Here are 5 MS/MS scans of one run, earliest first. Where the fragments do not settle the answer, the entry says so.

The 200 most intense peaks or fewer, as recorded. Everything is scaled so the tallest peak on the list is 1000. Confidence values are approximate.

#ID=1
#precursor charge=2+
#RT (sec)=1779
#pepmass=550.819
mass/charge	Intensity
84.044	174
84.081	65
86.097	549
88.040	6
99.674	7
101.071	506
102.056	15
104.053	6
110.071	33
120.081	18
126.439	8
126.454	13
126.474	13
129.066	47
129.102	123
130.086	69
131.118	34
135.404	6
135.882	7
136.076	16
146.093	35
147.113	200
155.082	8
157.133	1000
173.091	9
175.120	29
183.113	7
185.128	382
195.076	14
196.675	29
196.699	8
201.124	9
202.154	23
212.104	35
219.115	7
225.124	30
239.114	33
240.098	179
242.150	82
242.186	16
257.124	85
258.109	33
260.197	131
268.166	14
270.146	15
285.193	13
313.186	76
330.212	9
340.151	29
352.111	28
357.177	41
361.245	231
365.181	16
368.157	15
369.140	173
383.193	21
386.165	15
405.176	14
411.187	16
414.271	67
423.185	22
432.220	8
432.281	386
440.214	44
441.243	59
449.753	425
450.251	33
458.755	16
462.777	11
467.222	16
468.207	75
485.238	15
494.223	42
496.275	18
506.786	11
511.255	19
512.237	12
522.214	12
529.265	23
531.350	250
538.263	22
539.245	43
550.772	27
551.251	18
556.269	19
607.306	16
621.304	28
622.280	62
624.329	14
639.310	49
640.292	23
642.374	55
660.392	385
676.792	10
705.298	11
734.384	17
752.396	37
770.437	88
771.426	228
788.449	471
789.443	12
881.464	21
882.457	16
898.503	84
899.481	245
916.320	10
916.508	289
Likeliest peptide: ALQQEVATLK [confident]
Assignments: {"84.044": "immonium E-H2O", "84.081": "immonium K-NH3", "86.097": "immonium L/I", "101.071": "immonium Q", "102.056": "immonium E", "129.102": "y1-H2O", "130.086": "y1-NH3", "147.113": "y1", "155.082": "internal AT-H2O", "157.133": "a2", "173.091": "internal AT", "185.128": "b2", "240.098": "internal QE-H2O", "242.150": "internal LQ", "242.186": "y2-H2O", "257.124": "internal QQ", "258.109": "internal QE", "260.197": "y2", "285.193": "a3", "313.186": "b3", "357.177": "internal QEV", "361.245": "y3", "368.157": "internal QQE-H2O", "386.165": "internal QQE", "414.271": "y4-H2O", "432.281": "y4", "441.243": "b4", "449.753": "y8-H2O²⁺", "450.251": "y8-H2O²⁺ iso1", "458.755": "y8²⁺", "485.238": "internal QQEV", "506.786": "y9-NH3²⁺", "531.350": "y5", "642.374": "y6-H2O", "660.392": "y6", "770.437": "y7-H2O", "771.426": "y7-NH3", "788.449": "y7", "898.503": "y8-H2O", "899.481": "y8-NH3", "916.508": "y8"}

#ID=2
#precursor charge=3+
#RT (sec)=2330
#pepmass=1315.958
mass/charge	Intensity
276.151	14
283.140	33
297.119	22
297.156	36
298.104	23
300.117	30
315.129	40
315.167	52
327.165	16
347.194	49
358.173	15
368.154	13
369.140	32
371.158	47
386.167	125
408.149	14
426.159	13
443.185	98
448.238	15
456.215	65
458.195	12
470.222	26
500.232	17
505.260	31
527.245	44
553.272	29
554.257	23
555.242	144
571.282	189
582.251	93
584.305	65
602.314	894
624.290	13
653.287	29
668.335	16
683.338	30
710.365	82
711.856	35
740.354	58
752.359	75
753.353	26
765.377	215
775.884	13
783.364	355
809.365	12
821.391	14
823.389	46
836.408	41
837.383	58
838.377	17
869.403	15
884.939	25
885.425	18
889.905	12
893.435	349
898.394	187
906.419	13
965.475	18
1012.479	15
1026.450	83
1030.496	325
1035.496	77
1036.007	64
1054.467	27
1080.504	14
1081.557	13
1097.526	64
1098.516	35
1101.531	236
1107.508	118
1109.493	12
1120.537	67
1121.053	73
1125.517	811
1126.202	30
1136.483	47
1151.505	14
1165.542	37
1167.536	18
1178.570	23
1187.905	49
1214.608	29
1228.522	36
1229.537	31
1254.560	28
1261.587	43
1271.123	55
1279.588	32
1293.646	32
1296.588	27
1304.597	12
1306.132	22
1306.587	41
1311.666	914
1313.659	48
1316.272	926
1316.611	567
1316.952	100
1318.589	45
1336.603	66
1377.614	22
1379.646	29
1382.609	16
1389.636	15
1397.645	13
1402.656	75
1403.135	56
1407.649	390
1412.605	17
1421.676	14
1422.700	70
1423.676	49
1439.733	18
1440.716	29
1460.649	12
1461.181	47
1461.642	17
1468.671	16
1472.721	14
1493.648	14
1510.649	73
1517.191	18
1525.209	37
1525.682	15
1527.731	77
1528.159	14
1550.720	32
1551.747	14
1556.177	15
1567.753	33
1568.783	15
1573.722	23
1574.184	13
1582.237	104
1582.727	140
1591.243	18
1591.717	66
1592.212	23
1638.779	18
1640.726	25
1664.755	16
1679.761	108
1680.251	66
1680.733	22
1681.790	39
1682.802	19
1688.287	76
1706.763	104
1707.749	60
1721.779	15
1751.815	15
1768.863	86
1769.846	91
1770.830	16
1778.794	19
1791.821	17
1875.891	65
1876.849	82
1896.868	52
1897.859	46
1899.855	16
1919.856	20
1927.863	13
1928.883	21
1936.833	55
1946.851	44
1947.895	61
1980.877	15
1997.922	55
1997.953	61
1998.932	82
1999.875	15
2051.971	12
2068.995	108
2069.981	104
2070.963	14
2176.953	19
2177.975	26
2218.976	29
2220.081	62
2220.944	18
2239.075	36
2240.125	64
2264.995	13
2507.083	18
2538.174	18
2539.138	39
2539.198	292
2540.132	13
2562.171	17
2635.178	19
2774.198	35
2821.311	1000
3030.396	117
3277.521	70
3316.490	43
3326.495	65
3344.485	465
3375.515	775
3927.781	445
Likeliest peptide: AGQEGKPN(deam)DQVPGGAPSDAVATESNQQPIAHGAYPGTAEK [confident]
Assignments: {"276.151": "y2", "283.140": "internal PGGA", "297.119": "internal GQE-H2O", "297.156": "internal EGK-H2O", "300.117": "internal PSD", "315.129": "internal GQE", "315.167": "internal EGK", "327.165": "internal PGTA", "347.194": "y3", "358.173": "a4", "368.154": "b4-H2O", "369.140": "b4-NH3", "371.158": "internal APSD", "386.167": "b4", "426.159": "b5-NH3", "443.185": "b5", "448.238": "y4", "470.222": "internal PSDAV", "505.260": "y5", "553.272": "b6-H2O", "554.257": "b6-NH3", "555.242": "internal PN(deam)DQV", "571.282": "b6", "584.305": "y6-H2O", "602.314": "y6", "668.335": "b7", "711.856": "y14-NH3²⁺", "765.377": "y7", "775.884": "y15-NH3²⁺", "783.364": "b8", "836.408": "y8", "884.939": "y17²⁺", "893.435": "y9", "898.394": "b9", "1012.479": "y10-H2O", "1026.450": "b10", "1030.496": "y10", "1035.496": "y20²⁺", "1080.504": "b23-H2O²⁺", "1097.526": "a11", "1101.531": "y11", "1107.508": "b11-H2O", "1120.537": "y22²⁺", "1125.517": "b11", "1214.608": "y12", "1261.587": "b13-H2O", "1279.588": "b13", "1293.646": "y13-H2O", "1311.666": "y13", "1318.589": "b14-H2O", "1336.603": "b14", "1379.646": "a15", "1389.636": "b15-H2O", "1402.656": "y29-NH3²⁺", "1407.649": "b15", "1422.700": "y14-NH3", "1439.733": "y14", "1573.722": "b17-H2O", "1582.237": "y32²⁺", "1582.727": "y32²⁺ iso1", "1591.243": "b33²⁺", "1591.717": "b17", "1679.761": "y34-NH3²⁺", "1680.251": "y34-NH3²⁺ iso1", "1688.287": "y34²⁺", "1706.763": "b18", "1751.815": "y17-NH3", "1768.863": "y17", "1791.821": "b37-NH3²⁺", "1876.849": "b20", "1928.883": "y39-H2O²⁺", "1947.895": "b21", "1998.932": "y19", "2051.971": "y20-H2O", "2240.125": "y22", "2264.995": "b24", "2507.083": "b26", "2539.198": "y25", "2635.178": "b27", "2821.311": "y29", "3326.495": "b34-H2O", "3344.485": "b34", "3375.515": "y34"}

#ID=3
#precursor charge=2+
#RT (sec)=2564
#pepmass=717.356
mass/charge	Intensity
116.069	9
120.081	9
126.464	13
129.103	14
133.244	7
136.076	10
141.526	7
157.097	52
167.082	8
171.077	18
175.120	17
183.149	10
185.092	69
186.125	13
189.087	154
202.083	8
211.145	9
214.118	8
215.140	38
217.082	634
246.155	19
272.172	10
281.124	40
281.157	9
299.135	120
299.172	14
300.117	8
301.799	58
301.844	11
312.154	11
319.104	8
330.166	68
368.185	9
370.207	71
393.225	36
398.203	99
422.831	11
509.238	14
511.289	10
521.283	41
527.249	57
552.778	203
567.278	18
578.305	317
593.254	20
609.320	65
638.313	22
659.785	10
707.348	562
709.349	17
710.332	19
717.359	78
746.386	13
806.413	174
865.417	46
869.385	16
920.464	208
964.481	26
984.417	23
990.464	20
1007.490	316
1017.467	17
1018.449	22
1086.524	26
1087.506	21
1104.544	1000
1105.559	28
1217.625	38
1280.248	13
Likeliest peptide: SELPSNVEGGAFRA [confident]
Assignments: {"120.081": "immonium F", "157.097": "internal PS-CO", "167.082": "internal PS-H2O", "183.149": "internal LP-CO", "185.092": "internal PS", "186.125": "internal NV-CO", "189.087": "a2", "202.083": "internal SN", "211.145": "internal LP", "214.118": "internal NV", "217.082": "b2", "246.155": "y2", "281.124": "internal PSN-H2O", "299.135": "internal PSN", "312.154": "b3-H2O", "330.166": "b3", "393.225": "y3", "398.203": "internal PSNV", "521.283": "y5", "527.249": "internal PSNVE", "552.778": "y11²⁺", "578.305": "y6", "609.320": "y12²⁺", "707.348": "y7", "709.349": "b7-H2O", "710.332": "b7-NH3", "717.359": "precursor²⁺", "806.413": "y8", "920.464": "y9", "990.464": "y10-NH3", "1007.490": "y10", "1086.524": "y11-H2O", "1104.544": "y11", "1217.625": "y12"}

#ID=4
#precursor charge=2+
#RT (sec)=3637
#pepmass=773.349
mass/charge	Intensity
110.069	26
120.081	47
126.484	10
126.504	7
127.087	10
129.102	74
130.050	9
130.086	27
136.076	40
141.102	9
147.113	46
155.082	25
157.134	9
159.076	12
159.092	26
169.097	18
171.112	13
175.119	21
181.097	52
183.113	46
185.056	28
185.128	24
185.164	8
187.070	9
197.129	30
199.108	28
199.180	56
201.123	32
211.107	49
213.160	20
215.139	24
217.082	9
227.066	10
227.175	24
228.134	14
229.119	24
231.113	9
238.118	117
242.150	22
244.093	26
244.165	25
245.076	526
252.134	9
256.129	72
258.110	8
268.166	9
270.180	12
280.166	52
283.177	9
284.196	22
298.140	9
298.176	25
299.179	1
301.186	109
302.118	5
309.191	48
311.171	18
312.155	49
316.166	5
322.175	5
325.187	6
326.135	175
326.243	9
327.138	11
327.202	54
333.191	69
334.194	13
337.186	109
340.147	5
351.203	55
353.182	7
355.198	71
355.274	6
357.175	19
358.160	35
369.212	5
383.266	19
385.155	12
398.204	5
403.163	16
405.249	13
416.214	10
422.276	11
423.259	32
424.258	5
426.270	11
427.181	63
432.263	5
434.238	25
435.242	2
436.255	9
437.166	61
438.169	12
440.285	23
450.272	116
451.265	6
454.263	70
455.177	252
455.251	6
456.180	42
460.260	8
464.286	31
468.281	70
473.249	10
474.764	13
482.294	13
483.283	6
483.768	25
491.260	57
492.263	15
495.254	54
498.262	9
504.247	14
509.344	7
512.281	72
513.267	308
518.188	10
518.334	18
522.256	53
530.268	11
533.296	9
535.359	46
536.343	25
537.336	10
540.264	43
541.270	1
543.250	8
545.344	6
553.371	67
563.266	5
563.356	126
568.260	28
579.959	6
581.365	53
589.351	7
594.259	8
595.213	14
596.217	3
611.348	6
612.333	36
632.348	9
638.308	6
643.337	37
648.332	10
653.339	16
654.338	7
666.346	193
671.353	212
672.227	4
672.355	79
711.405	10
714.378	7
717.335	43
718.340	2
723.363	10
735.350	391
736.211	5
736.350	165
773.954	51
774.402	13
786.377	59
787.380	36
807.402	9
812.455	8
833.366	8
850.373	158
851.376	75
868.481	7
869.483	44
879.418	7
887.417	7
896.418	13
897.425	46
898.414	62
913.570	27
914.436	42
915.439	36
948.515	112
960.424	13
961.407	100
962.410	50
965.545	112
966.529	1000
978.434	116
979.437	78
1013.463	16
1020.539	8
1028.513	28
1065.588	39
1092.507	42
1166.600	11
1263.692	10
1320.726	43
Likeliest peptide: EVD(-h2o)EIQDPM(ox)GTWK [likely]; else EVDE(-h2o)IQDPM(ox)GTWK [unlikely]
The doubt is over which residue is modified.
Assignments, taking the likeliest candidate: {"129.102": "y1-H2O", "130.086": "y1-NH3", "147.113": "y1", "159.092": "immonium W", "201.123": "a2", "211.107": "b2-H2O", "229.119": "b2", "298.140": "a3", "302.118": "internal PM(ox)G", "316.166": "y2-NH3", "326.135": "b3", "327.138": "b3 iso1", "333.191": "y2", "334.194": "y2 iso1", "340.147": "internal D(-h2o)EI", "357.175": "internal IQD", "403.163": "internal PM(ox)GT", "427.181": "a4", "434.238": "y3", "435.242": "y3 iso1", "437.166": "b4-H2O", "438.169": "b4-H2O iso1", "455.177": "b4", "456.180": "b4 iso1", "473.249": "y4-H2O", "491.260": "y4", "492.263": "y4 iso1", "540.264": "a5", "541.270": "a5 iso1", "568.260": "b5", "671.353": "y6-CH4SO", "672.355": "y6-CH4SO iso1", "717.335": "y6-H2O", "718.340": "y6-H2O iso1", "735.350": "y6", "736.350": "y6 iso1", "786.377": "y7-CH4SO", "787.380": "y7-CH4SO iso1", "850.373": "y7", "851.376": "y7 iso1", "914.436": "y8-CH4SO", "915.439": "y8-CH4SO iso1", "960.424": "y8-H2O", "961.407": "y8-NH3", "962.410": "y8-NH3 iso1", "978.434": "y8", "979.437": "y8 iso1"}

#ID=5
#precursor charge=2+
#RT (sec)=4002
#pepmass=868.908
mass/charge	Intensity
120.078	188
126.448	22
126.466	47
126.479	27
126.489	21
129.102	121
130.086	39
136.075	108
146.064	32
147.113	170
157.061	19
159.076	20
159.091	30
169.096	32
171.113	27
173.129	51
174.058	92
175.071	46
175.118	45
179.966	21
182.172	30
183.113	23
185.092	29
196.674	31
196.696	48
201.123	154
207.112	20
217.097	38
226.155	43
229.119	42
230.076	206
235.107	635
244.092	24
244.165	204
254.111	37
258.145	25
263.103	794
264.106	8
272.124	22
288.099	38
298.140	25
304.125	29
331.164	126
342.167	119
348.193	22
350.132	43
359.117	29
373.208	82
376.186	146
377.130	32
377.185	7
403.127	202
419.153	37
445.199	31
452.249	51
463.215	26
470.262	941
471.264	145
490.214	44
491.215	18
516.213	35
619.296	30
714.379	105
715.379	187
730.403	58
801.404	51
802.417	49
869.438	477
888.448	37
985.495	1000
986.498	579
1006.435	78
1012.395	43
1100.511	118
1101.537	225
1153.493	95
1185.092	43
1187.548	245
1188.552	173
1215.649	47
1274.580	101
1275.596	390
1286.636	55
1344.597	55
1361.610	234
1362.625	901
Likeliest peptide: N(deam)FISSSDPSSPFPPEK [confident]
Assignments: {"120.078": "immonium F", "129.102": "y1-H2O", "130.086": "y1-NH3", "147.113": "y1", "157.061": "internal SS-H2O", "173.129": "internal IS-CO", "175.071": "internal SS", "183.113": "internal IS-H2O", "185.092": "internal PS", "201.123": "internal IS", "235.107": "a2", "254.111": "internal PSS-H2O", "258.145": "y2-H2O", "263.103": "b2", "264.106": "b2 iso1", "272.124": "internal PSS", "348.193": "a3", "373.208": "y3", "376.186": "b3", "377.130": "internal SSSD", "445.199": "b4-H2O", "452.249": "y4-H2O", "463.215": "b4", "470.262": "y4", "471.264": "y4 iso1", "714.379": "y6", "801.404": "y7", "888.448": "y8", "985.495": "y9", "986.498": "y9 iso1", "1100.511": "y10", "1187.548": "y11", "1188.552": "y11 iso1", "1274.580": "y12", "1344.597": "y13-NH3", "1361.610": "y13"}

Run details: The sample was prepared from Sordaria macrospora. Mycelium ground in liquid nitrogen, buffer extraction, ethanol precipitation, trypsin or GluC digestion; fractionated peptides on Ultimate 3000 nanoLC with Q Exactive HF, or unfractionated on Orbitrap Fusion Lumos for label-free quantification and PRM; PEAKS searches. Recorded for this sample: strain: R19027 (wild type); genotype: wild type; genome: PRJNA391581; material: mycelium; time: 7 days; medium: BMM liquid medium; method: trypsin digestion, pH 8. The protease here was trypsin.